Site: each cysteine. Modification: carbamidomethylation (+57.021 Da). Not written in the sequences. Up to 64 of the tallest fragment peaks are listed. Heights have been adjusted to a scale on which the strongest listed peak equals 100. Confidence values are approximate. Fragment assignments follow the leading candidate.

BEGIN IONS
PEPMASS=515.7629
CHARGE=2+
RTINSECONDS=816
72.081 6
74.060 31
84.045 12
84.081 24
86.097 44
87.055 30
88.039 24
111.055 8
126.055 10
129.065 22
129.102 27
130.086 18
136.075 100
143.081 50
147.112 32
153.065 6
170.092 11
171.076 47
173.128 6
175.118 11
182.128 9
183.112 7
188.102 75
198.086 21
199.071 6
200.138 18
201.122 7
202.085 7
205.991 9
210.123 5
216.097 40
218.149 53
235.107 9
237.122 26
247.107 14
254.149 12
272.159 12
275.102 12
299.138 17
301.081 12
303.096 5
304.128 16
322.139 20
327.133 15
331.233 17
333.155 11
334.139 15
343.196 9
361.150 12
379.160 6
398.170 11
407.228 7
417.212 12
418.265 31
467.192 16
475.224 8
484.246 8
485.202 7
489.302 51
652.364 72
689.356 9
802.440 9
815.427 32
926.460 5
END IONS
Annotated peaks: 147.112 (y1); 218.149 (y2); 331.233 (y3); 418.265 (y4); 489.302 (y5); 652.364 (y6); 815.427 (y7); 216.097 (b2); 379.160 (b3); 129.102 (y1-H2O); 130.086 (y1-NH3); 200.138 (y2-H2O); 201.122 (y2-NH3); 198.086 (b2-H2O); 199.071 (b2-NH3); 361.150 (b3-H2O); 87.055 (a1); 188.102 (a2); 235.107 (YA internal); 254.149 (ASI-H2O internal); 272.159 (ASI internal); 299.138 (YY-CO internal); 304.128 (YAS-H2O internal); 322.139 (YAS internal); 327.133 (YY internal); 343.196 (ASIA internal); 398.170 (YYA internal); 485.202 (YYAS internal); 74.060 (imm T); 84.081 (imm K-NH3); 86.097 (imm L/I); 136.075 (imm Y)
Peptide call: NTYYASIAK - 99%
Modified residues: none
Formula: C47H71N11O15
Calculated mass: 1029.5131 Da
Precursor mass error: -1.8 ppm
Bond coverage: 7 of 8
Organism: Mus musculus
Observed mass: 1029.511 Da

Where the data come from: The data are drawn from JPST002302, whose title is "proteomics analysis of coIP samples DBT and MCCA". Taxon: Mus musculus. The sample: genotype: wild type; treatment: anti-MCCA antibody pull-down. Digestion protease: trypsin. Instrument = Q Exactive; fragmentation = HCD.